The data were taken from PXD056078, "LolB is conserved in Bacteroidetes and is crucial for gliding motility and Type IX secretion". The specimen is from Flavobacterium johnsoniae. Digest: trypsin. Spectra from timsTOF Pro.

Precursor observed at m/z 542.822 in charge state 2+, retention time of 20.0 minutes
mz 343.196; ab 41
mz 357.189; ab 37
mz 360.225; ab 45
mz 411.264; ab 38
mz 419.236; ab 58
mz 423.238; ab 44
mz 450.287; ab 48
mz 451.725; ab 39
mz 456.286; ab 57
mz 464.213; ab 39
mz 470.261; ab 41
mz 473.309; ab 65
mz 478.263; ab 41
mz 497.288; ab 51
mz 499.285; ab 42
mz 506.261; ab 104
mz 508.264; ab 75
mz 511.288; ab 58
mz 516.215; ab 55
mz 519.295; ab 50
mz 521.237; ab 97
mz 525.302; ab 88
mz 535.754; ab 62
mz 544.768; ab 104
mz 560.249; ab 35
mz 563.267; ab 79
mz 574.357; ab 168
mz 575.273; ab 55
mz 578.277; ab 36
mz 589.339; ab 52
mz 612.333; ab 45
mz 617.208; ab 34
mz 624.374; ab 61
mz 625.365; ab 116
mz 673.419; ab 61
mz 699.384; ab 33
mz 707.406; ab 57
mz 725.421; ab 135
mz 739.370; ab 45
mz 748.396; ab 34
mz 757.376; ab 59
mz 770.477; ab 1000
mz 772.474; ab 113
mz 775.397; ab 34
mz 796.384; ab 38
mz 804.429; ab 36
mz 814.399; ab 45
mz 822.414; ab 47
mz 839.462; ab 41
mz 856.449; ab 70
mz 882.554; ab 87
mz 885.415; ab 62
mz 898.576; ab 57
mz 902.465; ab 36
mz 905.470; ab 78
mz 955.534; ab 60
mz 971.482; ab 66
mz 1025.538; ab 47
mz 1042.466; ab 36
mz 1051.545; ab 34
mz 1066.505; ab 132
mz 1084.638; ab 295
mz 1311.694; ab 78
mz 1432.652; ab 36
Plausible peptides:
* DAKPVTINVK	0.99
Theoretical neutral mass: 1083.6288 Da
Explained intensity: 46%
Source protein: SusC-like TonB-dependent receptor (Fjoh_3802, A5FDB2)
Precursor neutral mass: 1083.629 Da
Fragment matches:
360.225	y3
473.309	y4
574.357	y5
673.419	y6
770.477	y7
898.576	y8
511.288	b5
612.333	b6
725.421	b7
839.462	b8
343.196	y3-NH3
456.286	y4-NH3
707.406	b7-H2O
1084.638	p
411.264	internal PVTI
525.302	internal PVTIN
624.374	internal PVTINV